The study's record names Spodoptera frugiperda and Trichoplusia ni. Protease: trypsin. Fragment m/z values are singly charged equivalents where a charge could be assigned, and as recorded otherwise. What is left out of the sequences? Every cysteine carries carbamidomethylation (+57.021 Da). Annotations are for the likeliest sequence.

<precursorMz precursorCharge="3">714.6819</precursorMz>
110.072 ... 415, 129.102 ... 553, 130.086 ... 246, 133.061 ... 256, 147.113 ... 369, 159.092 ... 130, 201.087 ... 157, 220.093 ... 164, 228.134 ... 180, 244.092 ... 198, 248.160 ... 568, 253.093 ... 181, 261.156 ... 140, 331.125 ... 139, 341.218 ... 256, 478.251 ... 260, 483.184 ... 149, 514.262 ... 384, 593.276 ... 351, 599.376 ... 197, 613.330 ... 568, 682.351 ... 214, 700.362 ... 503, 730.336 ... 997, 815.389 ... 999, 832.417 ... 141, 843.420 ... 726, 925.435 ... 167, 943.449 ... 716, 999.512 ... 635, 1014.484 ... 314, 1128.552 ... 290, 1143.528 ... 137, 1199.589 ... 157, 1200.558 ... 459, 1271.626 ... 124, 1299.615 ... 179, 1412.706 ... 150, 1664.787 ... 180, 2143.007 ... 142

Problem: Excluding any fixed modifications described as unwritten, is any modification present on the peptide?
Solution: Yes, this peptide has deamidation on N7.

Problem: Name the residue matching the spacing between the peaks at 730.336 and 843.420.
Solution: For a gap of 113.084, the match is leucine or isoleucine (L/I), with residue mass 113.084.

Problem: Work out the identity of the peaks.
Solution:
* 147.11 = y1 +K
* 248.16 = y2 +T
* 478.25 = y4 +TE
* 593.28 = y5 +D
* 730.34 = y6 +H
* 843.42 = y7 +L
* 999.51 = y9 +GV
* 1128.55 = y10 +E
* 1199.59 = y11 +A
* 514.26 = b4
* 613.33 = b5 +V
* 700.36 = b6 +S
* 815.39 = b7 +N(deam)
* 943.45 = b8 +Q
* 1014.48 = b9 +A
* 1143.53 = b10 +E
* 1200.56 = b11 +G
* 1299.62 = b12 +V
* 1412.71 = b13 +L
* 1664.79 = b15 +HD
* 129.10 = y1-H2O
* 130.09 = y1-NH3
* 682.35 = b6-H2O
* 925.44 = b8-H2O
* 1271.63 = a12
* 201.09 = internal AE
* 244.09 = internal N(deam)Q
* 253.09 = internal HD
* 331.13 = internal SN(deam)Q
* 483.18 = internal HDTE
* 110.07 = imm(H)

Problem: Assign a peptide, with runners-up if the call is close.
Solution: ERVEVSN(deam)QAEGVLHDTETK [very strong]